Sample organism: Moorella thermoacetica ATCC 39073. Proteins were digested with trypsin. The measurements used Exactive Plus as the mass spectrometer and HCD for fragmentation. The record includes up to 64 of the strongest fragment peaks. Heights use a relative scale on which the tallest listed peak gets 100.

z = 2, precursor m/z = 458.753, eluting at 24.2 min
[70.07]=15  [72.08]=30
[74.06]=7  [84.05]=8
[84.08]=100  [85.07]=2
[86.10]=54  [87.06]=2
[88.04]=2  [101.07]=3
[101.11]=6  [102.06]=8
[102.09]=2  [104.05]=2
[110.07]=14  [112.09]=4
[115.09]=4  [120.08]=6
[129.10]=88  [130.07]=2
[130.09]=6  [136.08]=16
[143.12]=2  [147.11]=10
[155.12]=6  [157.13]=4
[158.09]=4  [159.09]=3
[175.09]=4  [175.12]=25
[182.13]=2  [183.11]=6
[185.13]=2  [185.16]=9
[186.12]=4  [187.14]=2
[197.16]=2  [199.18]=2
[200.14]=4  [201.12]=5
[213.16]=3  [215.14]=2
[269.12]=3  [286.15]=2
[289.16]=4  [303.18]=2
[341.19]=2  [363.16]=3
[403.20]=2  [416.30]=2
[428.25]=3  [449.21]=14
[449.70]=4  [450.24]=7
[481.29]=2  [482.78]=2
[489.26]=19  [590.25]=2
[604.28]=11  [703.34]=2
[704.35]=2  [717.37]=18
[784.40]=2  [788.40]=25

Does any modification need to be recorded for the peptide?
No, nothing to report.

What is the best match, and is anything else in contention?
1. KALDWQR 0.99

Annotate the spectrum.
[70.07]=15 [none]  [72.08]=30 [none]
[74.06]=7 [none]  [84.05]=8 [immonium Q-NH3]
[84.08]=100 [immonium K-NH3]  [85.07]=2 [none]
[86.10]=54 [immonium L/I]  [87.06]=2 [none]
[88.04]=2 [immonium D]  [101.07]=3 [immonium Q]
[101.11]=6 [a1]  [102.06]=8 [none]
[102.09]=2 [none]  [104.05]=2 [none]
[110.07]=14 [none]  [112.09]=4 [immonium R-NH3]
[115.09]=4 [none]  [120.08]=6 [none]
[129.10]=88 [none]  [130.07]=2 [none]
[130.09]=6 [none]  [136.08]=16 [none]
[143.12]=2 [none]  [147.11]=10 [none]
[155.12]=6 [none]  [157.13]=4 [none]
[158.09]=4 [y1-NH3]  [159.09]=3 [immonium W]
[175.09]=4 [none]  [175.12]=25 [y1]
[182.13]=2 [b2-H2O]  [183.11]=6 [b2-NH3]
[185.13]=2 [none]  [185.16]=9 [none]
[186.12]=4 [none]  [187.14]=2 [none]
[197.16]=2 [none]  [199.18]=2 [none]
[200.14]=4 [b2]  [201.12]=5 [none]
[213.16]=3 [none]  [215.14]=2 [none]
[269.12]=3 [none]  [286.15]=2 [y2-NH3]
[289.16]=4 [none]  [303.18]=2 [y2]
[341.19]=2 [none]  [363.16]=3 [none]
[403.20]=2 [none]  [416.30]=2 [none]
[428.25]=3 [b4]  [449.21]=14 [none]
[449.70]=4 [none]  [450.24]=7 [p-NH3²⁺]
[481.29]=2 [none]  [482.78]=2 [none]
[489.26]=19 [y3]  [590.25]=2 [none]
[604.28]=11 [y4]  [703.34]=2 [none]
[704.35]=2 [none]  [717.37]=18 [y5]
[784.40]=2 [none]  [788.40]=25 [y6]

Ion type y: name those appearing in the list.
y1, y2, y3, y4, y5 and y6.

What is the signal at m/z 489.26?
Assignment for m/z 489.26: y3, i.e. the last 3 residues (WQR), charge 1+.

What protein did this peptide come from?
Phosphomethylpyrimidine synthase (thiC, Q2RIM5), residues 377 to 383 (not unique: other genes encoding it, 2).

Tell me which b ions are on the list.
b2 and b4.